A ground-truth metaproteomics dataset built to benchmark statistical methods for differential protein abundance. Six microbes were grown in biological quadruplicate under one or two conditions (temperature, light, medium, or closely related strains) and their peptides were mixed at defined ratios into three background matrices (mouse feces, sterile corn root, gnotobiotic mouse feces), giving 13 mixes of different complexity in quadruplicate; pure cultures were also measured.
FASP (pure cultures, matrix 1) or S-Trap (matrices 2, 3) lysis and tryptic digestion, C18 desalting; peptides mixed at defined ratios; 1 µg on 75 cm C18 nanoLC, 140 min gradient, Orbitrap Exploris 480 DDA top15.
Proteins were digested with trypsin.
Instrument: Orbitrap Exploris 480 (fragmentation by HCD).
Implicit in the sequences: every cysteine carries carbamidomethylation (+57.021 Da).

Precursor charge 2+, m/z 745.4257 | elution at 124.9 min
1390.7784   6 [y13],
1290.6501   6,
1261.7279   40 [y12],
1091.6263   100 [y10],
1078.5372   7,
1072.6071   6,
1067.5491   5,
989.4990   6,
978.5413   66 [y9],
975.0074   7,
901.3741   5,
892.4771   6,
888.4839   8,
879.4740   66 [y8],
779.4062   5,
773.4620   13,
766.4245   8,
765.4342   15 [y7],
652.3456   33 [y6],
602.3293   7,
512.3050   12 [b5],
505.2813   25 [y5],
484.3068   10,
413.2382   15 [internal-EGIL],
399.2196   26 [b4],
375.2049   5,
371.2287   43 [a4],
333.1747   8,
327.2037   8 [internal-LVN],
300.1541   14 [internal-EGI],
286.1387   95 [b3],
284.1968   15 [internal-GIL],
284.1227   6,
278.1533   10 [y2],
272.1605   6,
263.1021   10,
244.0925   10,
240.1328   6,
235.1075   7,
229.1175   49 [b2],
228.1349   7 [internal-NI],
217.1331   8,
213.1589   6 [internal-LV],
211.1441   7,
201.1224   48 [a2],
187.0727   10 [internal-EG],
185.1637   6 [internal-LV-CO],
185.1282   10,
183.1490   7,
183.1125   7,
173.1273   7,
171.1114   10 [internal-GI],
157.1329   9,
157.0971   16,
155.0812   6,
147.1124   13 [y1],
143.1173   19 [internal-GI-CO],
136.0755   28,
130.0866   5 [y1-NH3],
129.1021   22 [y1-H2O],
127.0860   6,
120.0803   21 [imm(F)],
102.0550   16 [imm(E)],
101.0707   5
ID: VEGILVNIFGGIMK (very high, 99%)
Modifications: none
Chemical formula: C69H116N16O18S
Calculated monoisotopic mass: 1488.8374 Da
Precursor error: -0.4 ppm
Cleavages seen: 11 of 13
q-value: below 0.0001
Observed mass: 1488.837 Da
Residues the ladder does not order: G10-I12